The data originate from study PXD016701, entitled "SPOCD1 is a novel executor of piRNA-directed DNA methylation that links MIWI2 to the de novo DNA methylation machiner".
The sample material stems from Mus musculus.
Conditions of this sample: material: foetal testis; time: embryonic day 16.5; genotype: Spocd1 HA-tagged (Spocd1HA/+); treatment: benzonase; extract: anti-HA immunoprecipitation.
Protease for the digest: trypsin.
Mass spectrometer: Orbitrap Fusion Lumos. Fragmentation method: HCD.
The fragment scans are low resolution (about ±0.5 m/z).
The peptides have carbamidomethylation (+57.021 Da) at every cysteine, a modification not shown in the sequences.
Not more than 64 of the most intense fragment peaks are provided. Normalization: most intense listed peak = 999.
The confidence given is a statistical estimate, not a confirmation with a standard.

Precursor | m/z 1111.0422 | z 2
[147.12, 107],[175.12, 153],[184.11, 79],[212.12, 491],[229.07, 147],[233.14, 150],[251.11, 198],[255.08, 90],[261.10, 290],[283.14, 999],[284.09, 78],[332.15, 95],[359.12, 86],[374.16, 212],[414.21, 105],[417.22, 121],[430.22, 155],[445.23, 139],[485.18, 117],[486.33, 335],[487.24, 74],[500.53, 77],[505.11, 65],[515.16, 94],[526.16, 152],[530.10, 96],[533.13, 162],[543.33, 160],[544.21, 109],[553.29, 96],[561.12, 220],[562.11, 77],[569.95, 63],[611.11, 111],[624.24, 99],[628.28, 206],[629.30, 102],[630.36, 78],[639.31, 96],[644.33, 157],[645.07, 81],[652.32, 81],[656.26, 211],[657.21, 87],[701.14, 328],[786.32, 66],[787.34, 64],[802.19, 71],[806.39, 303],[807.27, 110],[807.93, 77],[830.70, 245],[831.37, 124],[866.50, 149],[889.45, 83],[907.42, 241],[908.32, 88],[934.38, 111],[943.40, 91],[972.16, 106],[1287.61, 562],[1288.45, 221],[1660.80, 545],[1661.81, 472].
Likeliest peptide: MFPNAPYLPSCLESQPTIR (prob. 99%)
Modified residues: only the fixed ones
Calculated monoisotopic mass: 2220.0707 Da
Intensity explained: 41%
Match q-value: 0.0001
Protein: Wilms tumor protein homolog (Wt1, P22561)
Residues: 127-145
Taxon: Mus musculus
Observed mass: 2220.070 Da
Residues whose order the peaks leave open: M1-F2, P3-N4, P6-Y7, P9-C11, L12-Q15, P16-I18
Peak labels:
- 1287.61: y11
- 1660.80: y14
- 1661.81: y14 iso1
- 486.33: y4
- 701.14: y12++
- 261.10: b2-H2O
- 1288.45: y11 iso1
- 561.12: b5
- 251.11: a2
- 543.33: b5-H2O or y9-H2O++
- 644.33: y11++
- 175.12: y1
- 866.50: y15++
- 831.37: y14++
- 934.38: b8
- 972.16: y17++
- 943.40: y8
- 359.12: b3-NH3
- 562.11: b5 iso1
- 487.24: y4 iso1